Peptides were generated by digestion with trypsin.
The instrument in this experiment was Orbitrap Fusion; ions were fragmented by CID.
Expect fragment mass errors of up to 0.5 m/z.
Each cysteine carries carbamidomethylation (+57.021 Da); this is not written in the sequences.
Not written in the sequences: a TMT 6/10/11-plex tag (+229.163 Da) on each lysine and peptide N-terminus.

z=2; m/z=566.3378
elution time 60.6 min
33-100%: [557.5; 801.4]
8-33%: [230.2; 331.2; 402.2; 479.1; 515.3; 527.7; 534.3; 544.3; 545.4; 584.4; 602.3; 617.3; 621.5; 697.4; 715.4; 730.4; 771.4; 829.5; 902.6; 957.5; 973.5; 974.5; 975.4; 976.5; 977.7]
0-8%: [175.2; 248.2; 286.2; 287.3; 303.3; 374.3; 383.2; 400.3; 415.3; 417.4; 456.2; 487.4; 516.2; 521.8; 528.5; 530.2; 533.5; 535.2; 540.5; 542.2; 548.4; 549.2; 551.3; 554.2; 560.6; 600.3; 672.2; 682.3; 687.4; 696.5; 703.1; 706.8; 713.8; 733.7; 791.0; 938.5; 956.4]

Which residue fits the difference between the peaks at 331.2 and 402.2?
Gap of 71.0 observed, consistent with residue mass 71.0 for alanine (A).

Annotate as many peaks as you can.
* 175.2 = y1
* 530.2 = y4
* 617.3 = y5
* 730.4 = y6
* 801.4 = y7
* 331.2 = b1
* 402.2 = b2
* 515.3 = b3
* 602.3 = b4
* 715.4 = b5
* 829.5 = b6
* 957.5 = b7
* 600.3 = y5-NH3
* 584.4 = b4-H2O
* 697.4 = b5-H2O
* 374.3 = a2
* 487.4 = a3
* 687.4 = a5
* 557.5 = precursor-H2O²⁺
* 516.2 = b3 13C

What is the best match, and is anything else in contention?
TALSLNQR
P(correct): 0.99